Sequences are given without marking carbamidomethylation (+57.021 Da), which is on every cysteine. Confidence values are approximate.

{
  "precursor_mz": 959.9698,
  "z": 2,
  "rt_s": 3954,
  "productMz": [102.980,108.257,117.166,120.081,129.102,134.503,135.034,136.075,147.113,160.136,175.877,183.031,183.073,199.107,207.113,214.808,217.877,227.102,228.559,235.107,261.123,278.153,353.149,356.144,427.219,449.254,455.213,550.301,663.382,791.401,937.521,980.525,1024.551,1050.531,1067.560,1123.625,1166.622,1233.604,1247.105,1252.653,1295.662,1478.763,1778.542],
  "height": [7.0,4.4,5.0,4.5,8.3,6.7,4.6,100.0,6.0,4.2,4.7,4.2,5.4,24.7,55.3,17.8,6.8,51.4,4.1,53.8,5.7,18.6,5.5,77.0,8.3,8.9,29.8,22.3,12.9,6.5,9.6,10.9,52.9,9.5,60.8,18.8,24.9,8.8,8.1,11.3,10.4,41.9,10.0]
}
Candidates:
  SFYPEEVSSMVLTK(+43.01)MK 0.90
Modified residues: carbamylation on K14
Monoisotopic mass: 1917.9216 Da
Backbone bonds with an ion: 10 of 15
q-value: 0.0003
Protein match: Heat shock cognate 71 kDa protein (Hspa8, P63017)
Residues: 113-128
Protein's organism: Mus musculus
Residues the ladder does not order: S1-F2, Y3-E5, S9-V11
Fragment ions: 136.075 -> Y immonium; 356.144 -> PEE internal; 1067.560 -> y9; 207.113 -> a2; 235.107 -> b2; 227.102 -> PE internal; 455.213 -> PEEV internal; 1166.622 -> y10; 199.107 -> PE-CO internal; 550.301 -> y4; 278.153 -> y2; 663.382 -> y5; 980.525 -> y8; 1295.662 -> y11; 1050.531 -> y9-NH3; 449.254 -> y3; 129.102 -> y1-H2O; 147.113 -> y1; 261.123 -> y2-NH3; 120.081 -> F immonium

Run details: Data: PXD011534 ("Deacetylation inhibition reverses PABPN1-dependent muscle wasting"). Organism of origin: Mus musculus. The sample: genotype: PABPN1 knockdown (shRNA); extract: acetyl-lysine peptide enrichment. The sample was digested using trypsin. Note that the instrument was Q Exactive.